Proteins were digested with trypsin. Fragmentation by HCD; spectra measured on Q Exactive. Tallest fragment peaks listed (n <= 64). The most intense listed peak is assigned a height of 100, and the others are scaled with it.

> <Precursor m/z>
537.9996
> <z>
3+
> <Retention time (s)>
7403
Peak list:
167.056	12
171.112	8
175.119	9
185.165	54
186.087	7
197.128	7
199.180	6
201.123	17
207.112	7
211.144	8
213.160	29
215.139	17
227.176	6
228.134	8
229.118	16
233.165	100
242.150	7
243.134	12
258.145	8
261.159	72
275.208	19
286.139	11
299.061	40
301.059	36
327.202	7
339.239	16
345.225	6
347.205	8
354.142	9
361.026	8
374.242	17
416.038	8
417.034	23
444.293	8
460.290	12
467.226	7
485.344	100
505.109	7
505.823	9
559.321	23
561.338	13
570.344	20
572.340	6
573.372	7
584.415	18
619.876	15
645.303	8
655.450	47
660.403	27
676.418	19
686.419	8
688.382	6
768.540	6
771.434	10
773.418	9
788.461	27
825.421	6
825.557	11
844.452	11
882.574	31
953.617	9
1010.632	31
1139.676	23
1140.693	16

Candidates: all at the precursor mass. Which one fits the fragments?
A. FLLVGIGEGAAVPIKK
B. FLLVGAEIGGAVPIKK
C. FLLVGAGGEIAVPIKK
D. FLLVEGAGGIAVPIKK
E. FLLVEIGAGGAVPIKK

Selected: D, FLLVEGAGGIAVPIKK. Matches (b and y ions) = 10 for A, 11 for B, 12 for C, 17 for D and 12 for E.

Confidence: almost certain, 99%
Peaks accounted for:
171.112  internal GI
185.165  internal LV-CO
186.087  internal GAG
197.128  internal VP
199.180  internal LL-CO
201.123  internal VE-CO
211.144  internal PI
213.160  internal LV
227.176  internal LL
228.134  internal GGI
229.118  internal VE
233.165  a2
242.150  internal GIA
261.159  b2
275.208  y2
286.139  internal VEG
339.239  internal PIK
374.242  b3
485.344  y4
505.823  y11++
561.338  y12-H2O++
570.344  y12++
584.415  y5
619.876  y13++
655.450  y6
676.418  y14++
768.540  y7
825.557  y8
844.452  b9
882.574  y9
953.617  y10
1010.632  y11
1139.676  y12